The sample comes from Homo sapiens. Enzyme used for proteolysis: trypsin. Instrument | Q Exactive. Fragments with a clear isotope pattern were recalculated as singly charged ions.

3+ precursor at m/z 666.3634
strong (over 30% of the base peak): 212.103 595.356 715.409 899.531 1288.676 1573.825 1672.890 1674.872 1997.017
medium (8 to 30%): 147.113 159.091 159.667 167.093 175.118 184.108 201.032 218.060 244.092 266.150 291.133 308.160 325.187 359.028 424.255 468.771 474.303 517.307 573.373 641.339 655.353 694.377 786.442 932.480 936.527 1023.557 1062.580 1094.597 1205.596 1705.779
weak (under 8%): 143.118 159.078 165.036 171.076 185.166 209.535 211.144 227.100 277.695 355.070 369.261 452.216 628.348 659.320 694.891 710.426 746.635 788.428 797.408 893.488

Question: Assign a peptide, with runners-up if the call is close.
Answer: NPLVWVH[Carbamidomethyl]ASPEHVVVTR
P(correct): 0.90

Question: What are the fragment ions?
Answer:
y(1): 175.118
y(4): 474.303
y(5): 573.373
y(6): 710.426
y(8): 936.527
y(8)^2: 468.771
y(9): 1023.557
y(10): 1094.597
y(11): 1288.676
y(12)^2: 694.377
y(13): 1573.825
y(14): 1672.890
y(15)^2: 893.488
y(16)^3: 628.348
b(2): 212.103
b(3): 325.187
b(4): 424.255
b(3)-17: 308.160
a(2): 184.108
int. AS: 159.078
int. PL: 211.144
int. PLVWV: 595.356
imm. W: 159.091